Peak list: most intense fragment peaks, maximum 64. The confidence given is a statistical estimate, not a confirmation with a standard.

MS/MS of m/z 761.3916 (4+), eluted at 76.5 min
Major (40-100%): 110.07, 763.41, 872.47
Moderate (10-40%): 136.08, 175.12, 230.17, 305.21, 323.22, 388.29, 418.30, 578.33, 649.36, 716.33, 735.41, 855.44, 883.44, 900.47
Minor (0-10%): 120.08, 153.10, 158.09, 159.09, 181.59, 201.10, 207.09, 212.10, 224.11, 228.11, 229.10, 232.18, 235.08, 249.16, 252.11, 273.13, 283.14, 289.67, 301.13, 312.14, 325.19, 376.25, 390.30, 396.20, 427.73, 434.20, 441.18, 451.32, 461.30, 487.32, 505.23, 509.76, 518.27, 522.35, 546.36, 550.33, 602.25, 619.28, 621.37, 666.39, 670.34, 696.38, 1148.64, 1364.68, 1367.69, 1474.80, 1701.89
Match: [+304.2071]-IC[+57.0215]ANHYITPMM[+15.9949]ELK[+304.2071]PNAGSDR
Estimated confidence: low
Next best: [+304.2071]-IC[+57.0215]ANHYITPM[+15.9949]MELK[+304.2071]PNAGSDR [low]
Taxon: Mus musculus
Neutral mass: 3041.537 Da
Ions assigned (first sequence): b4 763.41 | immonium H 110.07 | a5 872.47 | b5 900.47 | b1 418.30 | y7 716.33 | y1 175.12 | immonium Y 136.08 | b3 649.36 | tag ion 305.21 | b2 578.33 | a4 735.41 | y13++ 883.44 | a1 390.30 | y13-CH4SO 1701.89 | int(HY-CO) 273.13 | int(PN) 212.10 | y1-NH3 158.09 | a3 621.37 | int(PM-CO) 201.10 | int(HY) 301.13 | y5 505.23 | y4 434.20 | a2 550.33 | y6-NH3 602.25 | int(PM) 229.10 | y8 1148.64 | int(NH) 252.11 | y6 619.28 | int(NH-CO) 224.11 | int(PNA) 283.14

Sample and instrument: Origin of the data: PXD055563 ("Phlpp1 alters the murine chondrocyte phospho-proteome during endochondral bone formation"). Material from Mus musculus was analysed. The sample: material: chondrocytes; extract: total protein (unenriched); fraction: 11. The proteins were cleaved with trypsin. The instrument in this experiment was Orbitrap Fusion Lumos.